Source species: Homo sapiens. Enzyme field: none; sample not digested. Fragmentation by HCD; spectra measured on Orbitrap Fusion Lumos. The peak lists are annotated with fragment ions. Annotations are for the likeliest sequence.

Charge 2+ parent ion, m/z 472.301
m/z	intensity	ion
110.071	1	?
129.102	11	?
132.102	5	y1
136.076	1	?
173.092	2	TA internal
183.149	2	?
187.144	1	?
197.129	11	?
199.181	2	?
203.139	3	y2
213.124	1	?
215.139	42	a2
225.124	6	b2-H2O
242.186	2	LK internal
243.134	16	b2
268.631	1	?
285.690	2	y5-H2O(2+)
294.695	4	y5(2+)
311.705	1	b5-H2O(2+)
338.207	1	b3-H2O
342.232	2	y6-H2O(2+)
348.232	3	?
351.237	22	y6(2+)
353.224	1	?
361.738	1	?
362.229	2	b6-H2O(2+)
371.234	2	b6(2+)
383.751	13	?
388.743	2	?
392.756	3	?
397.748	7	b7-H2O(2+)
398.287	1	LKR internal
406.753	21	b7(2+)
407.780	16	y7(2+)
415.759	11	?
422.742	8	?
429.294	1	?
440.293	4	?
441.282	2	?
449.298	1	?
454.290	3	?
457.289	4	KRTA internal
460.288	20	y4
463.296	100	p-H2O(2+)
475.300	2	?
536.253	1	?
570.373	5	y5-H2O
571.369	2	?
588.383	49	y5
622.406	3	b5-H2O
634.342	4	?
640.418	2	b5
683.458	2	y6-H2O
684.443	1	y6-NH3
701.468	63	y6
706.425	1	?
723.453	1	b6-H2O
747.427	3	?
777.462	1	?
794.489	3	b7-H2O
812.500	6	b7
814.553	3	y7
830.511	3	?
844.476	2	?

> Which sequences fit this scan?
- ELLKRTAL	99%